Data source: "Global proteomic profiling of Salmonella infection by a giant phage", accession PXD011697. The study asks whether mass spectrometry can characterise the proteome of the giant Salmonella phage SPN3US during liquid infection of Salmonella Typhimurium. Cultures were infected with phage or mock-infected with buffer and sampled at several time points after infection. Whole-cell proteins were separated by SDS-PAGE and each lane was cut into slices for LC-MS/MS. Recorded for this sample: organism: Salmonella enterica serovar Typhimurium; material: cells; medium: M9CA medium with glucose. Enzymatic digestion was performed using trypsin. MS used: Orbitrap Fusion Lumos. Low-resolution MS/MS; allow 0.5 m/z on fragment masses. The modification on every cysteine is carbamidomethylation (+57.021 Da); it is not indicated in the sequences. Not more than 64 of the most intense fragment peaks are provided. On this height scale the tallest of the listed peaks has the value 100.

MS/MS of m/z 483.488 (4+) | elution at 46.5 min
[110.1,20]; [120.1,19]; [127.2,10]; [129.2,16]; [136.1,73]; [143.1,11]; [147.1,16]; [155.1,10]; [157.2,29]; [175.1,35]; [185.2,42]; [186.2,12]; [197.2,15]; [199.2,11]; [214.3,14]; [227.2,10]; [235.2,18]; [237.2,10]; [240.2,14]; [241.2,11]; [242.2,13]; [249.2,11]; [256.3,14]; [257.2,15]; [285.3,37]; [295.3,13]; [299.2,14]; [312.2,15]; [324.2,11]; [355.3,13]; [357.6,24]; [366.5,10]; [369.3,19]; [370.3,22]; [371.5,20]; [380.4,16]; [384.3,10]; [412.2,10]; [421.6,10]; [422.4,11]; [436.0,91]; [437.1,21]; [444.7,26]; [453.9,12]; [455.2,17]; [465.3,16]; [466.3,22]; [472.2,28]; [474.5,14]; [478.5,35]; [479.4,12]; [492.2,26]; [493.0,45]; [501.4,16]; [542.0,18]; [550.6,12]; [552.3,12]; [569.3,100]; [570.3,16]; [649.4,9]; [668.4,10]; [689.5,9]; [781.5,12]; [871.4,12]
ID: QLAHDGHELVYVPCHR [low] / QLAHDGHEIVYVPCHR [low]
Leucine and isoleucine cannot be told apart here.
Identified fragments, assuming the first: 110.1 -> immonium H, 136.1 -> immonium Y, 175.1 -> y1, 242.2 -> b2, 285.3 -> a3 or y4++, 312.2 -> y2, 380.4 -> b7++, 436.0 -> b8-H2O++, 444.7 -> b8++, 455.2 -> y3-NH3 or b12+++, 472.2 -> y3, 501.4 -> b9++, 552.3 -> y4-NH3, 569.3 -> y4, 570.3 -> y4 13C, 668.4 -> y5